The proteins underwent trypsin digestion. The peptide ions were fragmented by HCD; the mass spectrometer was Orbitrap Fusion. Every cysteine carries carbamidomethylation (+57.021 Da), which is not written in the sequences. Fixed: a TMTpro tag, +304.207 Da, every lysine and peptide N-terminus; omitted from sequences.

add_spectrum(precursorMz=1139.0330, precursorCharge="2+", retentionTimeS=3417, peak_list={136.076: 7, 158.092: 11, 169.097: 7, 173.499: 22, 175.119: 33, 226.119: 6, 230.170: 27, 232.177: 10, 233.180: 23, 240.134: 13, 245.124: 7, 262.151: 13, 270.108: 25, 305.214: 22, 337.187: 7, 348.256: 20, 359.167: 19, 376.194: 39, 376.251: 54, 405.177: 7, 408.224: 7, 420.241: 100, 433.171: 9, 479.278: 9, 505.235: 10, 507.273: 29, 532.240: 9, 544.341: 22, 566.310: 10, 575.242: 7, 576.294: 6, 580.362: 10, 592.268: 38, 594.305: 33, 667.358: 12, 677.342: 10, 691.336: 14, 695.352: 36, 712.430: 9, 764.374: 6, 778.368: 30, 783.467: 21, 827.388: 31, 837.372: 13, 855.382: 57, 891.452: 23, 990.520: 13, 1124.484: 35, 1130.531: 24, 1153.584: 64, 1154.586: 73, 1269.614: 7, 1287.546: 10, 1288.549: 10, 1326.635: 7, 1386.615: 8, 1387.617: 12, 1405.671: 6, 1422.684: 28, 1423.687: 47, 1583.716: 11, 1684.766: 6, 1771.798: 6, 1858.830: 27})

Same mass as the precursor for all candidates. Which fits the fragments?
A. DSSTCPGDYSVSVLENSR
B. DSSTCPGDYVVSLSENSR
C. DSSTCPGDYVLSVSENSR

Which one? C, DSSTCPGDYVLSVSENSR.

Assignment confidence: firm, 99%
Marked peaks: 136.076 is immonium Y | 158.092 is y1-17 | 175.119 is y1 | 245.124 is y2-17 | 262.151 is y2 | 270.108 is int. PGD | 305.214 is cleaved tag | 359.167 is y3-17 | 376.194 is y3 | 420.241 is b1 | 433.171 is int. PGDY | 479.278 is a2 | 505.235 is y4 | 507.273 is b2 | 532.240 is int. PGDYV | 566.310 is a3 | 575.242 is y5-17 | 576.294 is b3-18 | 592.268 is y5 | 594.305 is b3 | 667.358 is a4 | 677.342 is b4-18 | 691.336 is y6 | 695.352 is b4 | 778.368 is y7 | 827.388 is a5 | 837.372 is b5-18 | 855.382 is b5 | 891.452 is y8 | 990.520 is y9 | 1124.484 is b8 | 1130.531 is precursor-17^2 | 1153.584 is y10 | 1154.586 is y10 13C | 1287.546 is b9 | 1288.549 is b9 13C | 1386.615 is b10 | 1387.617 is b10 13C | 1422.684 is y13 | 1423.687 is y13 13C